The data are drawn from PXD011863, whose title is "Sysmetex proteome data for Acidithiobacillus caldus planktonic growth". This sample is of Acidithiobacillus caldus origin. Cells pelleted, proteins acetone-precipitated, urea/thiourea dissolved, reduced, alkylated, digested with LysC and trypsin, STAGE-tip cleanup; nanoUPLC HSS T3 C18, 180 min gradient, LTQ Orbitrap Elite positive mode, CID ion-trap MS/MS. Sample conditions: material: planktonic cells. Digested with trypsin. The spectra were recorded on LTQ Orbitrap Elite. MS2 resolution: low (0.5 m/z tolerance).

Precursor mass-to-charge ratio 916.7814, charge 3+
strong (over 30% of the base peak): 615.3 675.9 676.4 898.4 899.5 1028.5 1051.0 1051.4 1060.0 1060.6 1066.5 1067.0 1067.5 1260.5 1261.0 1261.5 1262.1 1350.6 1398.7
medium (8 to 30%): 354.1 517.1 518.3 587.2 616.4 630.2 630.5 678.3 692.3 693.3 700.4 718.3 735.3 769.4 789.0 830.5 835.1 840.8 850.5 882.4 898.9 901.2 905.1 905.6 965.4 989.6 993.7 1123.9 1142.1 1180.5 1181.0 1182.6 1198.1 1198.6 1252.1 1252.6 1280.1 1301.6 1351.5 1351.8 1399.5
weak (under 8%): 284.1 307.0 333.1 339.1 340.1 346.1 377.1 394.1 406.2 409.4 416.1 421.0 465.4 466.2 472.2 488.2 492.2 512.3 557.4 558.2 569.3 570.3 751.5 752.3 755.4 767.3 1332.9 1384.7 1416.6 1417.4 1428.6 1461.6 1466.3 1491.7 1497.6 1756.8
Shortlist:
  (carb)-FYYLPILSNMIPADPEMSAYIEK (possible)
Precursor neutral mass: 2747.322 Da
Labelled peaks: 1060.0 (y19++), 675.9 (y12++), 1350.6 (y12), 1051.0 (y19-H2O++), 1067.5 (y9), 1398.7 (b11), 898.4 (y16++), 692.3 (y6-H2O), 630.2 (b4), 517.1 (b3), 1301.6 (b22++), 1351.5 (y12 iso1), 1198.6 (y21++), 1280.1 (y22++), 354.1 (b2), 693.3 (y6-H2O iso1), 1181.0 (b20++), 1399.5 (b11 iso1), 518.3 (b3 iso1), 1182.6 (y10), 789.0 (y14-H2O++)